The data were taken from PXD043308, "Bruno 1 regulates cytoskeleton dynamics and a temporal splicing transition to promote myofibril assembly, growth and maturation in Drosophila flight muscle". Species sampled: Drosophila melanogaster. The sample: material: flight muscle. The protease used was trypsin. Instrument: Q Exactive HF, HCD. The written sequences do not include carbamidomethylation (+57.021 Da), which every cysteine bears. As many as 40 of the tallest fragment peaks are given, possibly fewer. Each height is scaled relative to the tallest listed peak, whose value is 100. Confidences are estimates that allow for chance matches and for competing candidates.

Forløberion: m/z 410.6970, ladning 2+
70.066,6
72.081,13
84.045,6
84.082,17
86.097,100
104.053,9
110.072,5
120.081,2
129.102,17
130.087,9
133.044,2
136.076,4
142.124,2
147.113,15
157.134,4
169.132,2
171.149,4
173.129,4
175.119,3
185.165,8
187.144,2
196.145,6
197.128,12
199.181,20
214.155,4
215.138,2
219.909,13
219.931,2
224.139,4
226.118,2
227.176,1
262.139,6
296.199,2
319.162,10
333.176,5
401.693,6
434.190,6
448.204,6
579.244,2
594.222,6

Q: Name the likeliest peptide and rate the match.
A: QLMDADK, probability 99%

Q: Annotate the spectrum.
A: 84.045 (imm Q-NH3); 84.082 (imm K-NH3); 86.097 (imm L/I); 104.053 (imm M); 129.102 (y_1-H2O); 130.087 (y_1-NH3); 147.113 (y_1); 214.155 (a_2); 224.139 (b_2-H2O); 262.139 (y_2); 333.176 (y_3); 401.693 (precursor-H2O^2); 448.204 (y_4); 579.244 (y_5)

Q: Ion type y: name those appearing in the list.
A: y1, y2, y3, y4 and y5.

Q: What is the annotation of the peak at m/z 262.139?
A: That's y_2 at m/z 262.139, in other words the last 2 residues (DK), charge 1+.

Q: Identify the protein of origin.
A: Myosin regulatory light chain 2 (Mlc2, P18432), residues 85 to 91 (shared; other genes: 1).

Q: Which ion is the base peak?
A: The peak at m/z 86.097 is assigned to imm L/I, which represents the immonium ion of leucine or isoleucine.